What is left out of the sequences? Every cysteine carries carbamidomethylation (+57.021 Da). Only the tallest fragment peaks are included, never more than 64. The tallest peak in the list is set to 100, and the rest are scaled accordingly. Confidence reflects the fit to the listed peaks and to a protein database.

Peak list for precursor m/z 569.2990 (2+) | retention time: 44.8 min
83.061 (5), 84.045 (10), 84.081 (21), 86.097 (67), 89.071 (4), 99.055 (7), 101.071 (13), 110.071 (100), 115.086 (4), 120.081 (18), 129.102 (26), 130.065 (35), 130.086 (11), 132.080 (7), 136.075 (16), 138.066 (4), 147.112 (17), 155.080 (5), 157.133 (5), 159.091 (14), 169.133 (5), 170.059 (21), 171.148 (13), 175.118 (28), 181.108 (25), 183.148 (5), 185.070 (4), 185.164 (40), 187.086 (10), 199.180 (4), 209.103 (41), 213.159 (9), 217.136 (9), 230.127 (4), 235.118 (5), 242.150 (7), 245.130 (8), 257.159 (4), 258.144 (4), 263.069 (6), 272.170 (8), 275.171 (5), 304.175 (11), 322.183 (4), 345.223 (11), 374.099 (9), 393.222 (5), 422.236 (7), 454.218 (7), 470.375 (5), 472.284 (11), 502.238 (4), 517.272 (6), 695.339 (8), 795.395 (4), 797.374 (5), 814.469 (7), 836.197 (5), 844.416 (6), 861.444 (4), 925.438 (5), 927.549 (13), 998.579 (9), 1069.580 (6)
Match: VLQDM(ox)LFQK 99%
Protein: Putative Peptidyl-prolyl cis-trans isomerase D (NITMOv2_0866, A0A0K2G8J9); Residues: 199-207; Observed mass: 1136.583 Da
Fragment ions: 147.112 (y1), 275.171 (y2), 422.236 (y3), 797.374 (y6), 925.438 (y7), 213.159 (b2), 129.102 (y1-H2O), 130.086 (y1-NH3), 257.159 (y2-H2O), 258.144 (y2-NH3), 861.444 (y7-CH4SO), 454.218 (y7-H2O++), 185.164 (a2), 84.045 (imm Q-NH3), 84.081 (imm K-NH3), 86.097 (imm L/I), 101.071 (imm Q), 120.081 (imm F)
Probably mixed in: HALALLGDAVR (2+, m/z 568.33): 175.118 (y1), 209.103 (b2), 322.183 (b3), 345.223 (y3), 393.222 (b4), 517.272 (y5), 814.469 (y8)

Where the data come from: Organism of origin: Nitrospira moscoviensis. Sample conditions: run type: fraction series; strain: M-1; genome: NZ_CP011801.1; material: cells; medium: NOB mineral salts medium with nitrite; setting: membrane bioreactor, steady state; extract: soluble protein fraction, high pH reversed-phase fractionated; fraction: high pH fraction 6. Digestion protease: trypsin. What were the spectra measured on? Q Exactive.